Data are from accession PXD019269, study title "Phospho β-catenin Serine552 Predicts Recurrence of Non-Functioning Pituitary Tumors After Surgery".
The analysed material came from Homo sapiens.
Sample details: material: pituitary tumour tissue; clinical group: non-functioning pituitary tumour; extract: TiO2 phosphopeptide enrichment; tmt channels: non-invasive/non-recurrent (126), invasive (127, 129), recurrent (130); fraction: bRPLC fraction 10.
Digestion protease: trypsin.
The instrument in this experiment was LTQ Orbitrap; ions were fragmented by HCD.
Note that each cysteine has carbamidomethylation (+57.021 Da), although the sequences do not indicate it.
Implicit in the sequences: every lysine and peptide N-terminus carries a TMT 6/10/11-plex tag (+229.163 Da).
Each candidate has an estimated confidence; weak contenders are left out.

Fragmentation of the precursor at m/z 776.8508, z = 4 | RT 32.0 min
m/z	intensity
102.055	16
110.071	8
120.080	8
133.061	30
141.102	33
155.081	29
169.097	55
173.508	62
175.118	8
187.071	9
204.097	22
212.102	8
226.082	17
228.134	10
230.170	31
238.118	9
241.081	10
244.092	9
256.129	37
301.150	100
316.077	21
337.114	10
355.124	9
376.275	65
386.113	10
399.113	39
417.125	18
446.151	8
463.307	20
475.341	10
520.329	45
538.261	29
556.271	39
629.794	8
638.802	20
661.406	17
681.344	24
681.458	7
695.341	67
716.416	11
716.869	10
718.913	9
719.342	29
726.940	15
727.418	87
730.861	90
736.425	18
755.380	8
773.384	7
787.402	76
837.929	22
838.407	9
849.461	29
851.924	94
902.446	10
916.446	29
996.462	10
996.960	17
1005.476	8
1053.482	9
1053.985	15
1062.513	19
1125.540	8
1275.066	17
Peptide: GSETDGRDQTIALEECNQEGEPGTPAN (confidence 99%)
Elemental formula: C121[13C]4H199N36[15N]O53S
Precursor mass error: -3.2 ppm
Matched intensity: 57%
Bond coverage: 13 of 26
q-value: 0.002
Residues whose order the peaks leave open: G1-D5, G6-T10, Q18-E21, P22-T24
Interpreted peaks: 301.15 (y3), 851.92 (b14²⁺), 730.86 (b12²⁺), 787.40 (b13²⁺), 695.34 (b11²⁺), 169.10 (int PA), 556.27 (y6), 256.13 (int PGT), 141.10 (int PA-CO), 230.17 (tag ion), 133.06 (y1), 538.26 (y6-H2O), 916.45 (b15²⁺), 719.34 (b5), 155.08 (int PG), 204.10 (y2), 638.80 (b10²⁺), 1275.07 (b21²⁺), 996.96 (b16²⁺ M+1), 102.06 (imm. E), 1053.99 (b17²⁺ M+1), 996.46 (b16²⁺), 1053.48 (b17²⁺), 187.07 (y2-NH3), 244.09 (int DQ), 238.12 (int PGT-H2O), 629.79 (b10-H2O²⁺)